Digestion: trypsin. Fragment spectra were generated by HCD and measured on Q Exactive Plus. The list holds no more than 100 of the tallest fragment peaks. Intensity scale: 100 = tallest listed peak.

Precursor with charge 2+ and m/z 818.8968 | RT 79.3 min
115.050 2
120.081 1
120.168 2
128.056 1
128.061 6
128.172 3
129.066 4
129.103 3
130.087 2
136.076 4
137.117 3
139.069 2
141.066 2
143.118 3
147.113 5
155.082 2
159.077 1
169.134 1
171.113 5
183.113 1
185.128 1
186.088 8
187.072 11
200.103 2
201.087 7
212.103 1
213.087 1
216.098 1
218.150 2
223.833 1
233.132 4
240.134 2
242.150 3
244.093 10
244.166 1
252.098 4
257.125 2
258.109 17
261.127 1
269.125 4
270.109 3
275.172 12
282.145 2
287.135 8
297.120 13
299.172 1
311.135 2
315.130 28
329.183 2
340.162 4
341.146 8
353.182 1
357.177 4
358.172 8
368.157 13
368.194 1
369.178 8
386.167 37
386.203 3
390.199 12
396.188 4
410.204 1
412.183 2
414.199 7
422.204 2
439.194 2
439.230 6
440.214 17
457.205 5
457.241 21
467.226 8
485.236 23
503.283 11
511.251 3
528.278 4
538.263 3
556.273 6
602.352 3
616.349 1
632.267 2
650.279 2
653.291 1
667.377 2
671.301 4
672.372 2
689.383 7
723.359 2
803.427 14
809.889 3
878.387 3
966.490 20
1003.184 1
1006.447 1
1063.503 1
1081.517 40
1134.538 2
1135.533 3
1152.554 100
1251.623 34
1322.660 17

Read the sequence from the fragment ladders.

The precursor at m/z 818.8968, charge 2+, has a neutral mass of 1635.779 Da.

Starting from water plus a proton (19.018), the y series reads from the C-terminus:
y1 147.113: +128.095 = K
y2 218.150: +71.037 = A
y3 275.172: +57.022 = G
y4 390.199: +115.027 = D
y5 503.283: +113.084 = L/I
y6 602.352: +99.069 = V
y7 689.383: +87.031 = S
y8 803.427: +114.044 = N
y9 966.490: +163.063 = Y
y10 1081.517: +115.027 = D
y11 1152.554: +71.037 = A
y12 1251.623: +99.069 = V
y13 1322.660: +71.037 = A
From the final y ion to the full peptide (MH+): 314.13 = a gap consistent with Q + W

b ladder, read from the N-terminal end, beginning with a proton (1.007):
b ion 129.066: +128.059 = a gap consistent with Q, or A + G
b ion 186.088: +57.022 = G
b ion 315.130: +129.042 = E
b ion 386.167: +71.037 = A
b ion 485.236: +99.069 = V
b ion 556.273: +71.037 = A
b ion 671.301: +115.028 = D

Reading, N- to C-terminus: <gap 128.059>GEAVADYNSVLDGAK (unresolved stretches are given as masses). Leu and Ile weigh the same, so both are written L.

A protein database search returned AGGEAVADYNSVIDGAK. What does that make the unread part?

128.059 Da is AG, whose residues add up to 128.059.
Total: 1635.774 Da calculated, 1635.779 Da from the precursor.

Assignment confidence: confident, 99%
Identified fragments:
1152.554,y11
1081.517,y10
386.167,b5
1251.623,y12
315.130,b4
485.236,b6
457.241,a6
966.490,y9
1322.660,y13
258.109,int GEA
803.427,y8
368.157,b5-H2O
297.120,b4-H2O
390.199,y4
275.172,y3
503.283,y5
187.072,int GE
244.093,int GGE
186.088,b3
467.226,b6-H2O
358.172,a5
287.135,a4
689.383,y7
201.087,int EA
556.273,b7
171.113,int AV
147.113,y1
136.076,imm. Y
528.278,a7
129.066,b2
357.177,int GEAV
671.301,b8
602.352,y6
129.103,y1-H2O
1135.533,y11-NH3
538.263,b7-H2O
143.118,int AV-CO
242.150,int AVA
809.889,precursor-H2O^2
130.087,y1-NH3
1134.538,y11-H2O
115.050,int GG
218.150,y2
653.291,b8-H2O
159.077,int GE-CO
1063.503,y10-H2O